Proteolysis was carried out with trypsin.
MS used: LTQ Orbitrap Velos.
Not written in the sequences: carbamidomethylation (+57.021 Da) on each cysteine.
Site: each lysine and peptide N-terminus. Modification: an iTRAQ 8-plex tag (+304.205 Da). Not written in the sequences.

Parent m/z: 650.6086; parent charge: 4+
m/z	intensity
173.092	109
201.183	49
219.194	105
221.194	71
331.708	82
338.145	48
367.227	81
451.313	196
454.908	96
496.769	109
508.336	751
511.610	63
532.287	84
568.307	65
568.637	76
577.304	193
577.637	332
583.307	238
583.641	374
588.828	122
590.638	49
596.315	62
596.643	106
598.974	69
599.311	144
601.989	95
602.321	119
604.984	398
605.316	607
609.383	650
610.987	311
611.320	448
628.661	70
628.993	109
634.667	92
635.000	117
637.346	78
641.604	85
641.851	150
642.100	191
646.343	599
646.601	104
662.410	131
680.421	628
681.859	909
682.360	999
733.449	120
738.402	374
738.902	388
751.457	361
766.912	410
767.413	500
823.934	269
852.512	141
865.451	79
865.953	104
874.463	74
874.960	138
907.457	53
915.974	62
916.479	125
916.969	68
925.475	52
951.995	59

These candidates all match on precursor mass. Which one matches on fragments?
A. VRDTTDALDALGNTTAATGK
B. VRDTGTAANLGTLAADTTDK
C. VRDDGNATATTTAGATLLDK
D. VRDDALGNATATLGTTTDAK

Chosen: A (VRDTTDALDALGNTTAATGK).

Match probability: 0.99
Assignments: 682.360 = b10 2+ iso1 | 681.859 = b10 2+ | 508.336 = y2 | 609.383 = y3 | 680.421 = y4 | 646.343 = b9 2+ | 767.413 = b12 2+ iso1 | 766.912 = b12 2+ | 738.902 = b11 2+ iso1 | 738.402 = b11 2+ | 751.457 = y5 | 823.934 = b13 2+ | 451.313 = y1 | 852.512 = y6 | 874.960 = b14 2+ iso1 | 662.410 = y4-H2O | 916.479 = b15-NH3 2+ | 588.828 = b8 2+ | 733.449 = y5-H2O | 173.092 = internal TA | 496.769 = b6 2+ | 865.953 = b14-NH3 2+ | 532.287 = b7 2+ | 331.708 = y4-H2O 2+ | 367.227 = y5-H2O 2+ | 865.451 = b14-H2O 2+ | 637.346 = b9-H2O 2+ | 874.463 = b14 2+ | 915.974 = b15-H2O 2+ | 951.995 = b16-NH3 2+